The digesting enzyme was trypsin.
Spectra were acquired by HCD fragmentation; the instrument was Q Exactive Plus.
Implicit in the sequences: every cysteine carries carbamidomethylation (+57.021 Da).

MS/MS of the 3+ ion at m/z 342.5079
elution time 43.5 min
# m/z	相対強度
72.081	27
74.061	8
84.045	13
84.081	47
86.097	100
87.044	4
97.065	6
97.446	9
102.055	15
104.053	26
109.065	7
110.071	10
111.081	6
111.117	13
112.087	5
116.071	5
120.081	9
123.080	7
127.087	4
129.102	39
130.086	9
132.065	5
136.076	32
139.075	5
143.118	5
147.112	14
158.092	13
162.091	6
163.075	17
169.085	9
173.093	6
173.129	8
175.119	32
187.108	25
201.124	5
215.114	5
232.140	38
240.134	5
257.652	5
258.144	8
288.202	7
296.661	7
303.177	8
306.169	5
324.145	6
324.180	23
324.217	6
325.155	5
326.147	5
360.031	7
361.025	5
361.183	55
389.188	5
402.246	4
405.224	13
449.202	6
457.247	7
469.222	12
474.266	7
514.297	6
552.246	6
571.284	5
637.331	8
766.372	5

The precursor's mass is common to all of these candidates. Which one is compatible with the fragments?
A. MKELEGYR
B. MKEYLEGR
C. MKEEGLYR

Choose B, MKEYLEGR.

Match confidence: very high, 98%
Labelled peaks:
| m/z | ion |
|---|---|
| 84.045 | immonium E-H2O |
| 84.081 | immonium K-NH3 |
| 86.097 | immonium L/I |
| 102.055 | immonium E |
| 104.053 | immonium M |
| 112.087 | immonium R-NH3 |
| 136.076 | immonium Y |
| 158.092 | y1-NH3 |
| 175.119 | y1 |
| 215.114 | y2-NH3 |
| 232.140 | y2 |
| 240.134 | int KE-H2O |
| 258.144 | int KE |
| 361.183 | y3 |
| 389.188 | b3 |
| 474.266 | y4 |
| 552.246 | b4 |
| 637.331 | y5 |
| 766.372 | y6 |